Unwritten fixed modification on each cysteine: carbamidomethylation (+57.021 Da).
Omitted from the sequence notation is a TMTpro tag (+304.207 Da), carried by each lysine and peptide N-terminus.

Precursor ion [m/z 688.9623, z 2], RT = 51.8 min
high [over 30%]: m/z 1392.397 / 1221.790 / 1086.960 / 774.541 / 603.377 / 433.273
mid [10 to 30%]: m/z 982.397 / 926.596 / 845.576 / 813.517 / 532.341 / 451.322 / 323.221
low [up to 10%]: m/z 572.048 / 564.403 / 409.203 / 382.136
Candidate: QVAPLLK
Probability correct: 99%
Modified residues: only the fixed ones
Molecular formula: C52[13C]14H115N11[15N]4O15
Error: +3.8 ppm
Intensity explained: 63%
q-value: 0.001
Assigned peaks:
| m/z | ion |
|---|---|
| 433.27 | b1 |
| 451.32 | y1 |
| 532.34 | b2 |
| 564.40 | y2 |
| 603.38 | b3 |
| 774.54 | y4 |
| 813.52 | b5 |
| 845.58 | y5 |
| 926.60 | b6 |

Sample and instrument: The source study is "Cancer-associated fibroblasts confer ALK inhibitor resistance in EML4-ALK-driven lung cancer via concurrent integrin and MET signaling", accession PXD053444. Source species: Homo sapiens. Sample details: run type: fraction series; extract: whole proteome (no phospho-enrichment); tmt channels: vehicle (DMSO) or ALK inhibitor (AL1), monoculture or coculture with fibroblasts, 4 replicates each; fraction: 23. The protein sample was treated with trypsin for digestion. Spectra were acquired on Q Exactive.